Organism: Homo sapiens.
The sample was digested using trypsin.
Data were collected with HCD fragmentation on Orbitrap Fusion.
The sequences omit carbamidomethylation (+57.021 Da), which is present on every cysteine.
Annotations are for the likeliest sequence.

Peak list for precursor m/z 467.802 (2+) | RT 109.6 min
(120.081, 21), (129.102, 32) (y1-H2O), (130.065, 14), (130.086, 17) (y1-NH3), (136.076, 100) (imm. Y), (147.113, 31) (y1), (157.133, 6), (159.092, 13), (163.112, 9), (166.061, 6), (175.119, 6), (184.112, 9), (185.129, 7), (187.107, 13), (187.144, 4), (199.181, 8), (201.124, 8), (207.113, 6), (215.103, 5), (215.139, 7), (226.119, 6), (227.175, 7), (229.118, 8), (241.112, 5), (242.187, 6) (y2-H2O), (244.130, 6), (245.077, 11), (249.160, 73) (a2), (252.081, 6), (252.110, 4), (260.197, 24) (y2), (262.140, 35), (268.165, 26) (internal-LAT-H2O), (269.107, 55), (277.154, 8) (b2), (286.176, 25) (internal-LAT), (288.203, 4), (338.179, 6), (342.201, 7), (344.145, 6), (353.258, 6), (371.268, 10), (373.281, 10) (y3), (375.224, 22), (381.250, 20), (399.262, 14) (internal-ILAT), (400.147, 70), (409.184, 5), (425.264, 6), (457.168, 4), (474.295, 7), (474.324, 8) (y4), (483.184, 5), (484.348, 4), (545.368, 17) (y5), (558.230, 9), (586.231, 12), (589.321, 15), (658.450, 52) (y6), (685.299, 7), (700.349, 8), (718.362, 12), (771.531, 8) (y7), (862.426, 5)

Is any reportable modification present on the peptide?
None to report.

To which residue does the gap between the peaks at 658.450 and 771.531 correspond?
The match is leucine or isoleucine (L/I): gap 113.081, residue mass 113.084.

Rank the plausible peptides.
YILATLLK (very high)
Probable second peptide in the scan: MHMWVEDVLDK, 3+, precursor 468.22. Ions: y2 at 262.140, b2 at 269.107, y3 at 375.224, b3 at 400.147, y4 at 474.295, y5 at 589.321, b5 at 685.299, y6 at 718.362